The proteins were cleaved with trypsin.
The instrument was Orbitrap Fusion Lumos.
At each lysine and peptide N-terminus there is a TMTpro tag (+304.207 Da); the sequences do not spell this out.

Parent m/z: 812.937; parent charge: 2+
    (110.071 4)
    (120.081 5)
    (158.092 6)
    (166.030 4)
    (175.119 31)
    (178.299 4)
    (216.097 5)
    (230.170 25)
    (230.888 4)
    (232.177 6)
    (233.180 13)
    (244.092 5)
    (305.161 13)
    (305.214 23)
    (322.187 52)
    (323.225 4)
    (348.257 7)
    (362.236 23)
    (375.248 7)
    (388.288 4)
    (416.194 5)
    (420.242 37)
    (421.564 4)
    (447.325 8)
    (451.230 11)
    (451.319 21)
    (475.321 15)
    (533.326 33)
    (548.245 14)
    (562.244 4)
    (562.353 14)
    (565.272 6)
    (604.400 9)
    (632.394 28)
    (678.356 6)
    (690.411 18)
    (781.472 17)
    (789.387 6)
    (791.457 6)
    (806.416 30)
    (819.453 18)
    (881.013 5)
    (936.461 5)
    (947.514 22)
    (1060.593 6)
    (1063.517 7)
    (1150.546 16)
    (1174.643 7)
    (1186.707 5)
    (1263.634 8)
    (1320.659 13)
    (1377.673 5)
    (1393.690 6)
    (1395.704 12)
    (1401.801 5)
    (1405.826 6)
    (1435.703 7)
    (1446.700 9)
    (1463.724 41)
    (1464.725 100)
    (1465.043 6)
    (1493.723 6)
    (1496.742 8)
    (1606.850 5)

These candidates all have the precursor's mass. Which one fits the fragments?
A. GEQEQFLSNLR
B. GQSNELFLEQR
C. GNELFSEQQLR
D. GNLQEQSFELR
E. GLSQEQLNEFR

Candidate E: GLSQEQLNEFR.

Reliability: 0.99
Peak annotations: [(322.187, "y2"), (175.119, "y1"), (806.416, "y6"), (305.214, "cleaved tag"), (362.236, "b1"), (947.514, "b6"), (819.453, "b5"), (690.411, "b4"), (1150.546, "y9"), (475.321, "b2"), (548.245, "y4-NH3"), (562.353, "b3"), (305.161, "y2-NH3"), (451.230, "y3"), (447.325, "a2"), (1263.634, "y10"), (1174.643, "b8"), (1063.517, "y8"), (789.387, "y6-NH3"), (1060.593, "b7"), (158.092, "y1-NH3"), (791.457, "a5"), (565.272, "y4"), (678.356, "y5"), (120.081, "F immonium")]